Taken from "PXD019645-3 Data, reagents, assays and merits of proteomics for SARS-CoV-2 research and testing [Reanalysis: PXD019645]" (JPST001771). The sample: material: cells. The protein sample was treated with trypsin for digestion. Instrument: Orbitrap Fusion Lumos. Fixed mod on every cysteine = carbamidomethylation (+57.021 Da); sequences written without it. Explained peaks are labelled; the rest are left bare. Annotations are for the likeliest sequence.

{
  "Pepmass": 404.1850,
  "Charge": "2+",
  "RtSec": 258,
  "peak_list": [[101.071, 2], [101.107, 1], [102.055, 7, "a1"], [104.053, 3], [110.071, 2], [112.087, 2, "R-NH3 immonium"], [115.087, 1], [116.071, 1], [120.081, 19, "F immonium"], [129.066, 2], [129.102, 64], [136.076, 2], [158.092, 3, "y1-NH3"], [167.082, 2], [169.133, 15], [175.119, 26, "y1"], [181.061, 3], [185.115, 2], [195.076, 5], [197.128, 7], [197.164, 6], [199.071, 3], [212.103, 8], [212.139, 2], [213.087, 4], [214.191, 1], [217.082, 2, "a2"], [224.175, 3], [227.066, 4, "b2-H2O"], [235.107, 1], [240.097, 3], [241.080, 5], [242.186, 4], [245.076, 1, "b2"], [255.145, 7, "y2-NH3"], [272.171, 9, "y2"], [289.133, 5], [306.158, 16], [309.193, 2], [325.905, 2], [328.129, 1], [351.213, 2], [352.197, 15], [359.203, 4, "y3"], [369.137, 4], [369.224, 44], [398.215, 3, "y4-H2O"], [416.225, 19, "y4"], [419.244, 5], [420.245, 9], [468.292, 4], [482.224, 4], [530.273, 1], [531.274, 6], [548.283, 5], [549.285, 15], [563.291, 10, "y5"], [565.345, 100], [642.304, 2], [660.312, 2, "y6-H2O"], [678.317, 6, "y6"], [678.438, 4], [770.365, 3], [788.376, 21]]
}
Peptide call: EDFGSPR
Probability correct: 0.99
Mods: none
Theoretical neutral mass: 806.3559 Da
Cleavages seen: 6 of 6
Observed mass: 806.355 Da
Order not shown by the fragments: none